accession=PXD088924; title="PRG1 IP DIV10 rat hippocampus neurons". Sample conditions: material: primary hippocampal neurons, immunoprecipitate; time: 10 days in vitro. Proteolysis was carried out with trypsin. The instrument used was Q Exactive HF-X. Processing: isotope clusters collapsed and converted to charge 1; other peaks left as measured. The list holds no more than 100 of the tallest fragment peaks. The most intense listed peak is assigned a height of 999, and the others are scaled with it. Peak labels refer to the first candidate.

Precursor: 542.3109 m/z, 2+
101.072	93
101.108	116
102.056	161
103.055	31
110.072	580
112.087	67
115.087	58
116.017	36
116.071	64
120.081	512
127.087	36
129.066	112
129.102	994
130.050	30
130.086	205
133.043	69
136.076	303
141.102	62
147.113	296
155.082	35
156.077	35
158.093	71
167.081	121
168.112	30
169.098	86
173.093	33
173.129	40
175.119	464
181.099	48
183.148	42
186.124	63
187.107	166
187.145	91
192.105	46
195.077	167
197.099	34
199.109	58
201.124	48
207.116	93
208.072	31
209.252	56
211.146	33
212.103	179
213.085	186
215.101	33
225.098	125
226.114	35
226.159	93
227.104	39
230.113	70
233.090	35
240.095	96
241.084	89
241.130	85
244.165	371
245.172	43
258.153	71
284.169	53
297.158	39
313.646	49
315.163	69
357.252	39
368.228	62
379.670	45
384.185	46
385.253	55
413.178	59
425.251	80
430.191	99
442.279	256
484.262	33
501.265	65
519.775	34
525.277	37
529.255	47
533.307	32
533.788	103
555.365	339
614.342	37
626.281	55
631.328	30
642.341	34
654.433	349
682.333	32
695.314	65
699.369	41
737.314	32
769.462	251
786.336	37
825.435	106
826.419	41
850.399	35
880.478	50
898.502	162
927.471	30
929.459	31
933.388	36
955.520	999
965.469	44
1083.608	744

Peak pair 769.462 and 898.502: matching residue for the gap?
Observed difference: 129.040. Matching residue: glutamate (E). Residue mass: 129.043.

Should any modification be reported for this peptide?
None.

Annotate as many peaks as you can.
175.119: y1 | 385.253: y3 | 442.279: y4 | 555.365: y5 | 654.433: y6 | 769.462: y7 | 898.502: y8 | 955.520: y9 | 186.124: b2 | 315.163: b3 | 430.191: b4 | 529.255: b5 | 642.341: b6 | 699.369: b7 | 158.093: y1-NH3 | 368.228: y3-NH3 | 425.251: y4-NH3 | 880.478: y8-H2O | 168.112: b2-H2O | 169.098: b2-NH3 | 297.158: b3-H2O | 682.333: b7-NH3 | 101.108: a1 | 501.265: a5 | 533.307: precursor-H2O^2 | 533.788: precursor-NH3^2 | 1083.608: precursor | 102.056: E immonium | 112.087: R-NH3 immonium

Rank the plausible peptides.
KGEDVLGPLR - 0.99